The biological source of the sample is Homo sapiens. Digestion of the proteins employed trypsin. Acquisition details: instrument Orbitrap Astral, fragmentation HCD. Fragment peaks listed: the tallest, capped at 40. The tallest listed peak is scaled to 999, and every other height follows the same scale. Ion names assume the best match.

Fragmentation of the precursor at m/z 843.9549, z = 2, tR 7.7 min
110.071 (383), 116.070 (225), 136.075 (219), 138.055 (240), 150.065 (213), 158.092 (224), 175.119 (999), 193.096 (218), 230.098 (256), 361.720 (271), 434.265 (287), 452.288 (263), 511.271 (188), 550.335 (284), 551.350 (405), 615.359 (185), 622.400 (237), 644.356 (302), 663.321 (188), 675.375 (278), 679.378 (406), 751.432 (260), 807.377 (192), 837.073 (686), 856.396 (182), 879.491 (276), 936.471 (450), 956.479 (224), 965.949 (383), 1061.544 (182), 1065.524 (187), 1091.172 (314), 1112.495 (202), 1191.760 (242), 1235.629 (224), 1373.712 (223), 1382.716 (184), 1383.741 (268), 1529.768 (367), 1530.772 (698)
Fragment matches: y1 = 175.119, y4 = 550.335, y5 = 679.378, y7 = 936.471, y8 = 1065.524, y10 = 1235.629, b1 = 452.288, b2 = 551.350, b4 = 751.432, b5 = 879.491, y1-NH3 = 158.092, Y immonium = 136.075
ID: (tmtpro)-FVAEQEELYVR (confident, 99%)
Elemental formula: C71[13C]7H120N16[15N]2O23; Calculated monoisotopic mass: 1685.8949 Da; Mass error: +0.2 ppm; Matched intensity: 35%; Backbone bonds with an ion: 8 of 10; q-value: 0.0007; From protein: Collagen alpha-1(XVIII) chain (COL18A1, P39060); Taxon: Homo sapiens; Observed mass: 1685.895 Da; Order not shown by the fragments: L8-V10